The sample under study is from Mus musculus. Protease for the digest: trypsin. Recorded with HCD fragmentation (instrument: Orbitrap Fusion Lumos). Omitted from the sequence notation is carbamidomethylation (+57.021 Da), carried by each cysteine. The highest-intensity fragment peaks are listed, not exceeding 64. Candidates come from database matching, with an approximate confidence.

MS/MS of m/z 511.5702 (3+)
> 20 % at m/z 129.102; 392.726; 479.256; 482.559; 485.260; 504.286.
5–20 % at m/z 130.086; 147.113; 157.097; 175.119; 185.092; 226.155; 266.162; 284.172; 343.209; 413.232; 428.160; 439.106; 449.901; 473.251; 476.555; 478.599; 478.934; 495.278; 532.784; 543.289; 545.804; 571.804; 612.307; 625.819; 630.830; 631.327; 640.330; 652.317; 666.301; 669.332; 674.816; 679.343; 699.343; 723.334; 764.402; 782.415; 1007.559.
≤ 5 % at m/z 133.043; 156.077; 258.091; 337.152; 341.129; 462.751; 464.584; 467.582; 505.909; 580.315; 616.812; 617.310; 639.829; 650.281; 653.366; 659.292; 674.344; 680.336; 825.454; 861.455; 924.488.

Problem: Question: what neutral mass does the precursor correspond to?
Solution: 1531.689 Da = 3 × (m/z − 1.00728).

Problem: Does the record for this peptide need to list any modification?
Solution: Yes. Mods: phosphorylation on T4.

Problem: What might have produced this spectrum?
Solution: SPCT(+79.97)PKEQQLHK
Confidence: 99%

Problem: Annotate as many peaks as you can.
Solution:
* 129.102 = y1-H2O
* 130.086 = y1-NH3
* 133.043 = imm(C(cam))
* 147.113 = y1
* 157.097 = a2
* 185.092 = b2
* 266.162 = y2-H2O
* 284.172 = y2
* 428.160 = b4-H3PO4
* 439.106 = PCT(+79.97) internal
* 482.559 = y11+++
* 495.278 = y8-H2O++
* 504.286 = y8++
* 545.804 = y9-H3PO4++
* 625.819 = y10-H3PO4++
* 653.366 = y5
* 666.301 = y10-NH3++
* 674.344 = y11-H3PO4++
* 723.334 = y11++
* 764.402 = y6-H2O
* 782.415 = y6
* 1007.559 = y8